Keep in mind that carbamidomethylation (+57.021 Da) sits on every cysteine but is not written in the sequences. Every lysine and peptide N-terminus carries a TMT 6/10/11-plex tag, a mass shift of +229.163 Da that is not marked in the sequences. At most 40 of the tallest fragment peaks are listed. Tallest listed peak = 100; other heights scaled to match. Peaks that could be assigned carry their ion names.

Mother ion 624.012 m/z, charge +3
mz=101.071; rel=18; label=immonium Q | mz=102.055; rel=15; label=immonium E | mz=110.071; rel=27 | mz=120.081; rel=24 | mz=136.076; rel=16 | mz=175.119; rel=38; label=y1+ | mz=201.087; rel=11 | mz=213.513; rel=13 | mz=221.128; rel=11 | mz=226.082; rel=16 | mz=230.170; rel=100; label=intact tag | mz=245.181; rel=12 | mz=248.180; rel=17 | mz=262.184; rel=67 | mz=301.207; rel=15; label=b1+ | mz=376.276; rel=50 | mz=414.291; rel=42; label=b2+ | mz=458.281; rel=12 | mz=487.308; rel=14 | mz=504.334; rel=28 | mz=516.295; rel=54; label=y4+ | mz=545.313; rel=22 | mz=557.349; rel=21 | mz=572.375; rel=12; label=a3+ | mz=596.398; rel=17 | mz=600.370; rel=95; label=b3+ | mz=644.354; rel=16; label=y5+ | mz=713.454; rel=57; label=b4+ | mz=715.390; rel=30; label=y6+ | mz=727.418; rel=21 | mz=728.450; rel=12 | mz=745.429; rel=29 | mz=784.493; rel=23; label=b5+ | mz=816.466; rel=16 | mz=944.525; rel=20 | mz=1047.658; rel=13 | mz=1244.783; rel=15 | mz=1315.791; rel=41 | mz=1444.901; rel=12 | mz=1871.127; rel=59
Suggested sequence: ALWLAENQAQPMLR
Est. probability: 0.99
Other possibilities: -
Molecular formula: C81[13C]4H137N22[15N]O22S | Bonds covered: 9 of 13 | Protein match: Protein scribble homolog (SCRIB, Q14160) | Measured neutral mass: 1869.014 Da

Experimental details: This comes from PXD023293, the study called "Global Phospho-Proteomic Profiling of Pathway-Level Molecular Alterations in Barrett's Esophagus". The origin of the sample is Homo sapiens. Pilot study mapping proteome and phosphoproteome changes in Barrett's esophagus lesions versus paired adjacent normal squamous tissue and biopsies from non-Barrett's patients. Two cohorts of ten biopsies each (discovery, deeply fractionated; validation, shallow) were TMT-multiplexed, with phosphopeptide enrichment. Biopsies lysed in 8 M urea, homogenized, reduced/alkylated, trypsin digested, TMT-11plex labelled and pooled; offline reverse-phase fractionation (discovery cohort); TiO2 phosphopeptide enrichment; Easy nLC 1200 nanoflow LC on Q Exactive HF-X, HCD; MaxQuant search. Proteins were subjected to digestion with trypsin. These spectra were measured on Q Exactive HF-X. Where isotope peaks gave a fragment's charge, it was converted to its singly charged m/z.